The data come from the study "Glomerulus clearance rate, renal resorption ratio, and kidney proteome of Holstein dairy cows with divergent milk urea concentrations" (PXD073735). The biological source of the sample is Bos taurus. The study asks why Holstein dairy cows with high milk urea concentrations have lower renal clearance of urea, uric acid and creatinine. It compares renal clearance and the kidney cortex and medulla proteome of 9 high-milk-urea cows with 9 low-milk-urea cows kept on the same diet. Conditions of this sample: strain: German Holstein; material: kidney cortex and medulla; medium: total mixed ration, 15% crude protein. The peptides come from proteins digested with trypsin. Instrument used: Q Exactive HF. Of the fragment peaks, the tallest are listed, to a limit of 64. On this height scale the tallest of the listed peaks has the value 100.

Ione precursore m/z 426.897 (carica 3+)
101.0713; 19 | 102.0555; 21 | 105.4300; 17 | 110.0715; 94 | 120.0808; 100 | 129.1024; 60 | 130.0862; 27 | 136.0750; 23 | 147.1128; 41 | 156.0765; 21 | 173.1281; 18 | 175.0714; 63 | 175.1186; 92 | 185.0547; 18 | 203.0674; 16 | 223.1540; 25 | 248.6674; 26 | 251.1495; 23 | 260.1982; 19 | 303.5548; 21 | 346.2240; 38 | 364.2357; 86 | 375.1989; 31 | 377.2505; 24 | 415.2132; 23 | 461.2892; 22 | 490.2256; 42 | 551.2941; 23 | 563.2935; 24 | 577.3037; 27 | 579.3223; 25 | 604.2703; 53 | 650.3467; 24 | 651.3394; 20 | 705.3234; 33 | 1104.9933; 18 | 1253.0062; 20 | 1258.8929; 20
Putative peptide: HILPLTNDAER
Confidence: very high, 99%
Molecular formula: C55H91N17O18
Calculated monoisotopic mass: 1277.6728 Da
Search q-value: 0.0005
Protein match: Integrin beta-6 (ITGB6, Q8SQB8)
Protein positions: 212-222
Neutral mass: 1277.669 Da
Peak labels:
| m/z | ion |
|---|---|
| 102.0555 | Imm-E |
| 110.0715 | Imm-H |
| 175.1186 | y1+ |
| 223.1540 | a2+ |
| 251.1495 | b2+ |
| 346.2240 | b3-H2O+ |
| 364.2357 | b3+ |
| 375.1989 | y3+ |
| 461.2892 | b4+ |
| 490.2256 | y4+ |
| 604.2703 | y5+ |
| 705.3234 | y6+ |